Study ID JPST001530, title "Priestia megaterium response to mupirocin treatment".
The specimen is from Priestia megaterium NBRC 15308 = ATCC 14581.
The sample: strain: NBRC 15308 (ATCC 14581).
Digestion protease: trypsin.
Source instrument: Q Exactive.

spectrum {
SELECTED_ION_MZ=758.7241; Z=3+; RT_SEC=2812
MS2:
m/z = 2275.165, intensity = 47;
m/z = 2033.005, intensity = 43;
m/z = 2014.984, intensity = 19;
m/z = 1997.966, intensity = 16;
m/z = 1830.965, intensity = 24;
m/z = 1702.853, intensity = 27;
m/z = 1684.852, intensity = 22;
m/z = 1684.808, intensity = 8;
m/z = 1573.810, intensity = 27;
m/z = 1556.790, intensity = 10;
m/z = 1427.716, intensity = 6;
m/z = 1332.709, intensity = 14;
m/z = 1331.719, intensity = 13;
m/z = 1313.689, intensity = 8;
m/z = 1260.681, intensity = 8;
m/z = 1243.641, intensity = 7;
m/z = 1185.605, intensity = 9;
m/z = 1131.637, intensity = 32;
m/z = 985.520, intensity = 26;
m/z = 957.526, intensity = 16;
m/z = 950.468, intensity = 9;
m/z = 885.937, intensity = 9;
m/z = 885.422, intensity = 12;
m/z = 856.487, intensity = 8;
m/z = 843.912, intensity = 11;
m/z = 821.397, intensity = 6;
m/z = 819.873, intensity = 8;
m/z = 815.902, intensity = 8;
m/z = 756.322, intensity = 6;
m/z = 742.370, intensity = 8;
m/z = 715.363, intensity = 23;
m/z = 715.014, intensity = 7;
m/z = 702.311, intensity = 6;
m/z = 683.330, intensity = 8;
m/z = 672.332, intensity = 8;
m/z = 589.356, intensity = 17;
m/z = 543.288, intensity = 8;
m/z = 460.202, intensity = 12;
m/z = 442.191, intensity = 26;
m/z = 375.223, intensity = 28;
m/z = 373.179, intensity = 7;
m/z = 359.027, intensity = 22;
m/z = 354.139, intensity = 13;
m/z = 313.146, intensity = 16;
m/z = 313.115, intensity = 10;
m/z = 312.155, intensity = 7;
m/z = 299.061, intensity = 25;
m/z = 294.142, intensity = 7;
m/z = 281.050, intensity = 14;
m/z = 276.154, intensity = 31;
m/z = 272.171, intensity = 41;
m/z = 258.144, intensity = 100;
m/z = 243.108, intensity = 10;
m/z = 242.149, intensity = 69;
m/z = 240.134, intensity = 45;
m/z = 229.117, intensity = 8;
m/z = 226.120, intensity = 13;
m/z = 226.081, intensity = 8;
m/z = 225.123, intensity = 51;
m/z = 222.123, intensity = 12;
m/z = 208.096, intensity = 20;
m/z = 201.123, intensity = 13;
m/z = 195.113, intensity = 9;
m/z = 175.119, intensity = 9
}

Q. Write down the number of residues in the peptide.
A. The peptide is 20 residues long.

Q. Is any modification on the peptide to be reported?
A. No, nothing to report.

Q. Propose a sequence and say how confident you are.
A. LQSDKENQAESALRDTLVEK - 0.99

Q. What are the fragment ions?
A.
ion	m/z
int. VE-CO	201.123
b2-NH3	225.123
int. VE	229.117
b2	242.149
int. NQ	243.108
y2-H2O	258.144
y2	276.154
b3-NH3	312.155
y3	375.223
int. SDKE	460.202
y5	589.356
b6-H2O	683.330
b16-NH3++	885.422
b17++	950.468
y10	1131.637
y11-NH3	1243.641
y11	1260.681
y12-H2O	1313.689
y12	1331.719
y14-NH3	1556.790
y14	1573.810
y15-H2O	1684.852
y15	1702.853
y16	1830.965
y18-H2O	2014.984
y18	2033.005

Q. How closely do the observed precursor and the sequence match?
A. m/z (calc) = 758.7239; error = +0.2 ppm.